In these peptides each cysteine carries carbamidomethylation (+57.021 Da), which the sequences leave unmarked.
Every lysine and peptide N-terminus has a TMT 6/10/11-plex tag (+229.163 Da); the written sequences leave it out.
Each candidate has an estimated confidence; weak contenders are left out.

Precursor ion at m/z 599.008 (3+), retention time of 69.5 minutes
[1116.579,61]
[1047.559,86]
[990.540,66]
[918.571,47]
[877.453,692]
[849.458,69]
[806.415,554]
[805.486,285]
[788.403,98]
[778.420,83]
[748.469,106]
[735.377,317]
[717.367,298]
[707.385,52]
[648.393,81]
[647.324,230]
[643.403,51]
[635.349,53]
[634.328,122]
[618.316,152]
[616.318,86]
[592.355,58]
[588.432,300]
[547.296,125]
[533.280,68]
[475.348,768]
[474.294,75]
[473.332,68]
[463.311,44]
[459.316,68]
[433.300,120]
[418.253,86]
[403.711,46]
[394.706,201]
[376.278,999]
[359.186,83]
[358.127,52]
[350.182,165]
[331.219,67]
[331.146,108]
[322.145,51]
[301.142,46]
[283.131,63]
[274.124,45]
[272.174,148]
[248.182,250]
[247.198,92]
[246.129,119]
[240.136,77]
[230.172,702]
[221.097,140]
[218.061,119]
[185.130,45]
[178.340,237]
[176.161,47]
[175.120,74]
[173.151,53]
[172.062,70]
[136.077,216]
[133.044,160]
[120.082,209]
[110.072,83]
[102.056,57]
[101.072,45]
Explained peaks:
| m/z | ion |
|---|---|
| 376.278 | y1 |
| 475.348 | y2 |
| 230.172 | whole tag |
| 877.453 | b7 |
| 806.415 | b6 |
| 735.377 | b5 |
| 588.432 | y3 |
| 717.367 | b5-H2O |
| 805.486 | y5 |
| 133.044 | immonium C(cam) |
| 547.296 | b3 |
| 634.328 | b4 |
| 218.061 | GC internal |
| 246.129 | CL-CO internal |
| 331.146 | LGC internal |
| 748.469 | y4 |
| 788.403 | b6-H2O |
| 418.253 | b2 |
| 1047.559 | b9 |
| 616.318 | b4-H2O |
| 778.420 | a6 |
| 849.458 | a7 |
| 331.219 | b1 |
| 990.540 | b8 |
| 102.056 | immonium E |
| 707.385 | a5 |
| 918.571 | y6 |
| 274.124 | CL internal |
| 185.130 | AL internal |
Best candidate: TSESTAALGCLVK [99%]
Modified residues: only the fixed ones; Matched intensity: 65%; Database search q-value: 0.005; Cleavage: one end was not made by the enzyme; Order not fixed by the main ion series: none

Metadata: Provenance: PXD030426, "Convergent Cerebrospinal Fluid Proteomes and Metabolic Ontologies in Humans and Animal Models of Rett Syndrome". Species listed for the study: Homo sapiens and Rattus norvegicus. Proteins were subjected to digestion with trypsin. Mass spectrometer: Orbitrap Fusion Lumos. Fragmentation method: HCD.